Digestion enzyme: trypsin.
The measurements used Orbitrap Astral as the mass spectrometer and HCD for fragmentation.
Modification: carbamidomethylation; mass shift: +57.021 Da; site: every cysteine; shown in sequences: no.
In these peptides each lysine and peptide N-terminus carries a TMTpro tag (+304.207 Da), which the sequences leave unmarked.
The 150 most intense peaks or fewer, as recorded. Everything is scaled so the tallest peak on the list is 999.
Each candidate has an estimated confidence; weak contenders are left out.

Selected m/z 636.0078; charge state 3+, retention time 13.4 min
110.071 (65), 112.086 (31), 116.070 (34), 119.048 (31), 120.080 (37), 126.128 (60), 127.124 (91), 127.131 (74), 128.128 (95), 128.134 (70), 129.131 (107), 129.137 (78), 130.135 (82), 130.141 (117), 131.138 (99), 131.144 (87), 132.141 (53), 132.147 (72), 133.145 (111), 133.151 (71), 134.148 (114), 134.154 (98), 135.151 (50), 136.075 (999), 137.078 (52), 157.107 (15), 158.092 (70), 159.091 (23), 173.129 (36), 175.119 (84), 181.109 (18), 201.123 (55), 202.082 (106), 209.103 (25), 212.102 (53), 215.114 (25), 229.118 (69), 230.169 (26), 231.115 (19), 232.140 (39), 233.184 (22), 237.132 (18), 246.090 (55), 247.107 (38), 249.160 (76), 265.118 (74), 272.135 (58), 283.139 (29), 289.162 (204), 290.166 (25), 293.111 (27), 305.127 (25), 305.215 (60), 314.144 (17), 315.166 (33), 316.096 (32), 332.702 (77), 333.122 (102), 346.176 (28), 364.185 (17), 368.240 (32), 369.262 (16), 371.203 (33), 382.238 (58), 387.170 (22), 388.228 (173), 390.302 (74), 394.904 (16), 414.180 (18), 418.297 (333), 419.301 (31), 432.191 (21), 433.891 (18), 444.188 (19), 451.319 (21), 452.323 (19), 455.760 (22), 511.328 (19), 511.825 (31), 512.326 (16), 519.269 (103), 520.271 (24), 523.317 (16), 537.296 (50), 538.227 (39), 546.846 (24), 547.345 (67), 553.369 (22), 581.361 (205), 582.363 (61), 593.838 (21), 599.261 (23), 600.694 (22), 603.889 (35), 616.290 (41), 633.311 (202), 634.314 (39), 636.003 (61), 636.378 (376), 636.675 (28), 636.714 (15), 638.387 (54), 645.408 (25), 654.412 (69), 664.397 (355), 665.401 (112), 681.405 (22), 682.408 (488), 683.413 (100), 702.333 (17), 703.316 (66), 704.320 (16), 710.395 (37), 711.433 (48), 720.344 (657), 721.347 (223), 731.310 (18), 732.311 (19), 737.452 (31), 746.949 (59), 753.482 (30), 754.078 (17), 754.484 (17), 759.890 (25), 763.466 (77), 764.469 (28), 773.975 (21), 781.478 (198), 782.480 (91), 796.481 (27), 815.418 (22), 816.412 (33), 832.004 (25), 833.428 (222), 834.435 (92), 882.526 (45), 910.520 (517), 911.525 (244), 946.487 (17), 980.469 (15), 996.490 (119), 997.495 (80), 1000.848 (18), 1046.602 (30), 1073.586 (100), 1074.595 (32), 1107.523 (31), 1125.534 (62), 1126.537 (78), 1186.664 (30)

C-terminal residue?
Arginine, R.

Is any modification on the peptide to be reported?
No, none to report.

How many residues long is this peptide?
It has 14 residues.

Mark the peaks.
136.075 -> Y immonium | 720.344 -> y7 | 910.520 -> b5 | 682.408 -> b3 | 664.397 -> b3-H2O | 418.297 -> b1 | 911.525 -> b5 13C | 721.347 -> y7 13C | 833.428 -> y8 | 581.361 -> b2 | 289.162 -> y3 | 633.311 -> y6 | 781.478 -> b4 | 388.228 -> y4 | 996.490 -> y9 | 130.141 -> reporter | 134.148 -> reporter | 665.401 -> b3-H2O 13C | 133.145 -> reporter | 129.131 -> reporter | 202.082 -> int(SN) | 519.269 -> y5 | 333.122 -> int(SNM) | 683.413 -> b3 13C | 1073.586 -> b6 | 131.138 -> reporter | 134.154 -> reporter | 128.128 -> reporter | 834.435 -> y8 13C | 127.124 -> reporter | 782.480 -> b4 13C | 131.144 -> reporter | 175.119 -> y1 | 130.135 -> reporter | 997.495 -> y9 13C | 1126.537 -> y10 13C | 129.137 -> reporter | 763.466 -> b4-H2O | 265.118 -> int(YT) | 390.302 -> a1 | 127.131 -> reporter | 132.147 -> reporter | 133.151 -> reporter | 158.092 -> y1-NH3 | 128.134 -> reporter | 229.118 -> int(VE) | 654.412 -> a3 | 703.316 -> y7-NH3 | 1125.534 -> y10 | 636.003 -> p^3 | 582.363 -> b2 13C | 305.215 -> cleaved tag | 126.128 -> reporter | 272.135 -> y3-NH3 | 201.123 -> int(TV) | 246.090 -> int(NM) | 132.141 -> reporter | 137.078 -> Y immonium 13C | 135.151 -> reporter | 882.526 -> a5 | 616.290 -> y6-NH3 | 232.140 -> y2 | 634.314 -> y6 13C | 247.107 -> int(YT-H2O) | 173.129 -> int(TV-CO) | 315.166 -> int(LSN) | 371.203 -> y4-NH3 | 1074.595 -> b6 13C | 419.301 -> b1 13C | 1107.523 -> y10-H2O | 112.086 -> R-NH3 immonium | 753.482 -> a4 | 1186.664 -> b7 | 764.469 -> b4-H2O 13C | 346.176 -> int(YTV-H2O) | 293.111 -> int(EY) | 215.114 -> y2-NH3 | 290.166 -> y3 13C | 520.271 -> y5 13C | 815.418 -> y8-H2O | 553.369 -> a2 | 432.191 -> int(SNMV) | 231.115 -> int(MV) | 702.333 -> y7-H2O | 754.484 -> a4 13C | 364.185 -> int(YTV) | 704.320 -> y7-NH3 13C | 157.107 -> y1-H2O

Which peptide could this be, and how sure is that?
LYTVEYLSNMVGGR
Probability correct: 0.99